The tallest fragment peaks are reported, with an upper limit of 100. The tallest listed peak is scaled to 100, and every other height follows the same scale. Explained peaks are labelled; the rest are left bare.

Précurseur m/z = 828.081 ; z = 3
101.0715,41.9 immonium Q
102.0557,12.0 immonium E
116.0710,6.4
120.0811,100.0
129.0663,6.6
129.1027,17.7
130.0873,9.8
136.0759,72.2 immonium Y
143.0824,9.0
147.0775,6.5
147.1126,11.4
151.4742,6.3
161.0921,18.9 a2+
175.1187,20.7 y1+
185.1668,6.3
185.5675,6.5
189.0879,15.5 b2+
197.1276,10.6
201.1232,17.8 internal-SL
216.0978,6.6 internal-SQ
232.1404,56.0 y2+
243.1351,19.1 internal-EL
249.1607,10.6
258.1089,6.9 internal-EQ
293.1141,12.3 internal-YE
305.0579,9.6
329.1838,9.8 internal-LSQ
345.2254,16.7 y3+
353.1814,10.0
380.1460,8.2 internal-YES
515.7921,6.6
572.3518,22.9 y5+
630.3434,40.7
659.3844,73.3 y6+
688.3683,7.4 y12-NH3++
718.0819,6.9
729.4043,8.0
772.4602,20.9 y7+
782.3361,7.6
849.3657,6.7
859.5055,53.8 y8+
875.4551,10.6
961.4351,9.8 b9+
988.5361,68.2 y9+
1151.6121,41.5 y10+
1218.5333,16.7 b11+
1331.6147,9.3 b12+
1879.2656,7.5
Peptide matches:
- TSGSEKEELEQLYESLSQVLGR [firm]
Mods: none
Monoisotopic mass: 2481.2235 Da
Neutral mass: 2481.221 Da
Order not shown by the fragments: T1-S2, G3-L9, E10-Q11, Q18-V19

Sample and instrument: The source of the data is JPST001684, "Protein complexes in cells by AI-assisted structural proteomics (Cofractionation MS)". Sampled organism(s): Bacillus subtilis subsp. subtilis str. 168. Sample conditions: strain: 168. The peptides come from proteins digested with trypsin. Recorded on Q Exactive.